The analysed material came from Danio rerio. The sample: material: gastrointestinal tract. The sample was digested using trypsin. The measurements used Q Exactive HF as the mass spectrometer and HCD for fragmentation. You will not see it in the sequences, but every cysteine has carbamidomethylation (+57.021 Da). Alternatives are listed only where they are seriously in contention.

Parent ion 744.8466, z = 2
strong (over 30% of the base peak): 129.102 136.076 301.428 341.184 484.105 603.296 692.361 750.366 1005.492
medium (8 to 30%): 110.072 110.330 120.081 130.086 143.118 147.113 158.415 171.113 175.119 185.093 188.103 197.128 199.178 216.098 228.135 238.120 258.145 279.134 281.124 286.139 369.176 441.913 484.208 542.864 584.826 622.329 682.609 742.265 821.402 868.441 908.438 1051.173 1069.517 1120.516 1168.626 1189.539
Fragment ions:
147.11 → y1
603.30 → y5
750.37 → y6
821.40 → y7
908.44 → y8
1005.49 → y9
1120.52 → y10
369.18 → b4
484.21 → b5
129.10 → y1-H2O
130.09 → y1-NH3
258.15 → y2-H2O
341.18 → a4
286.14 → int. GLD
120.08 → F immonium
Sequence: [Gln->pyro-Glu]-QSGLDPSAFPTEEK
Probability correct: 99%
Backbone bonds with an ion: 7 of 13; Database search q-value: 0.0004; Species: Danio rerio; Precursor neutral mass: 1487.679 Da